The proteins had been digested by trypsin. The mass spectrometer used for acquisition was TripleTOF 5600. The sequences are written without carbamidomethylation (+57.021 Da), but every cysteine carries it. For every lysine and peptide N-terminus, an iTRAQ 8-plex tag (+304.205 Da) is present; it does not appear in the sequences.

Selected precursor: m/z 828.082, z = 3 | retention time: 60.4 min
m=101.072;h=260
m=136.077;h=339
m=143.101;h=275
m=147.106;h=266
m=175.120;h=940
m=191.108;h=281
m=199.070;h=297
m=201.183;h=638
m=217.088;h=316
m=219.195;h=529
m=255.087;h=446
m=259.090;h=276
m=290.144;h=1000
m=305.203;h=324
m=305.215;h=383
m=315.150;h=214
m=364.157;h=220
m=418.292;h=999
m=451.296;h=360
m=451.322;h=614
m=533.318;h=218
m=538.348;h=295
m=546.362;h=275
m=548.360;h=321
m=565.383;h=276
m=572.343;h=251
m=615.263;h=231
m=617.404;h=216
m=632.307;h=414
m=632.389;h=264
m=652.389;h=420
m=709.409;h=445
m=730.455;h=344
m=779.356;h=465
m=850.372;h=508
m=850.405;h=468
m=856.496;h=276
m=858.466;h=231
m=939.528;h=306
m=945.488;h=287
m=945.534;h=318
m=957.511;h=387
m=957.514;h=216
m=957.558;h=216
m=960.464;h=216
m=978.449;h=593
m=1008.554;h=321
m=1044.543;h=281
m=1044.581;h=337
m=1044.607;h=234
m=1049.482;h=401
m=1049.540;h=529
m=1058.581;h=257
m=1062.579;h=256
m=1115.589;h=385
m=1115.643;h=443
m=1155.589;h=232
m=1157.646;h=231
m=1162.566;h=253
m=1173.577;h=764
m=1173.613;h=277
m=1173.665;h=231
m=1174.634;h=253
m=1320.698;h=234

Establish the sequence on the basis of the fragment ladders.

The precursor is at m/z 828.082, its charge is 3+, and its neutral mass is 2481.224 Da.

y ladder as read from the C-terminus, with water plus a proton (19.018) as the base:
y1 175.120: +156.102 = R
y2 290.144: +115.024 = D
y ion 632.307: +342.163 = a gap that could be R + W
y ion 779.356: +147.049 = F
y ion 850.405: +71.049 = A
y ion 978.449: +128.044 = Q
y ion 1049.482: +71.033 = A
y ion 1162.566: +113.084 = L/I
Between the last y ion and the whole peptide (MH+): 1319.67 = a stretch that the mass alone does not identify

b ladder (N-terminus first), start = proton (1.007):
b1 418.292: +417.285 = L/I with the terminal +304.21
b3 652.389: +234.097 = a gap that could be A + Y, or F + S, or H + P
b4 709.409: +57.020 = G
b5 856.496: +147.087 = F
b7 1044.581: +188.085 = a gap that could be S + T
b8 1173.613: +129.032 = E
b9 1320.698: +147.085 = F

So far the sequence reads L<234.097>GF<188.085>EFLAQAF<342.163>DR, with masses in place of the unread parts. L = Leu or Ile.

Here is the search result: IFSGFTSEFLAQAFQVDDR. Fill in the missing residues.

234.097 Da is FS, whose residues add up to 234.100.
188.085 Da is TS, whose residues add up to 188.080.
342.163 Da is QVD, whose residues add up to 342.154.
Peptide mass: 2481.248 Da (calculated).

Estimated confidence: almost certain
What each peak is:
- y1, 175.120
- y2, 290.144
- y5, 632.307
- y6, 779.356
- y7, 850.405
- y8, 978.449
- y9, 1049.482
- y10, 1162.566
- b1, 418.292
- b3, 652.389
- b4, 709.409
- b5, 856.496
- b6, 957.514
- b7, 1044.581
- b8, 1173.613
- b9, 1320.698
- y5-NH3, 615.263
- y8-H2O, 960.464
- b6-H2O, 939.528
- b8-H2O, 1155.589
- Imm-Q, 101.072